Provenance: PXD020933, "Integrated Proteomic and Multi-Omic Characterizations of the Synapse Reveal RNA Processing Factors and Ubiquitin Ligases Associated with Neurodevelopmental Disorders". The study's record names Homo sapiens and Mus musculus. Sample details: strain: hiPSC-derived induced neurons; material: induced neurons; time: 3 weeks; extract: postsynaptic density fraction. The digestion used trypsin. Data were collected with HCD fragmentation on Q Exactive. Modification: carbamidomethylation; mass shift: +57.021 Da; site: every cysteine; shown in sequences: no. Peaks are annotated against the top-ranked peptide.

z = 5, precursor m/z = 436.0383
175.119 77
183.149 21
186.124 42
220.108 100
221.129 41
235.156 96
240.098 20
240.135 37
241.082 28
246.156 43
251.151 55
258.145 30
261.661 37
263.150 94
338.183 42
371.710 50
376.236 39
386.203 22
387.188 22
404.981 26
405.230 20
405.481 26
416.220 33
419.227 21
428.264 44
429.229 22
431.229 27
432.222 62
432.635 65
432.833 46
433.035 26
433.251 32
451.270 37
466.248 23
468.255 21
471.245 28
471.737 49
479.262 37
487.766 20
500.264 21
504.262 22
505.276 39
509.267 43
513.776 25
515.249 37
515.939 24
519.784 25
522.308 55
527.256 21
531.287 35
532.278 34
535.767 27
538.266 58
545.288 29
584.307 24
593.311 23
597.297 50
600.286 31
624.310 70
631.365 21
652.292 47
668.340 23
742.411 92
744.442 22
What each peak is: {"532.28": "y4", "742.41": "y6 +PL", "371.71": "y6++", "593.31": "y10++", "263.15": "b2 +[Delta:H(2)C(2)]-VH", "376.24": "b3 +L", "505.28": "b4 +E", "258.15": "y2-H2O", "386.20": "y3-H2O", "387.19": "y3-NH3", "515.25": "y4-NH3", "519.78": "y9-H2O++", "584.31": "y10-H2O++", "487.77": "b8-NH3++", "235.16": "a2", "432.64": "p-NH3^5", "432.83": "p-NH3^5 13C", "433.04": "p-NH3^5 13C2"}
Leading candidate: [Delta:H(2)C(2)]-VHLEKETKEEGKPLQQEK
Chance of being right: 0.40
Lower-ranked matches: another sequence or form 0.60
Neutral mass: 2175.155 Da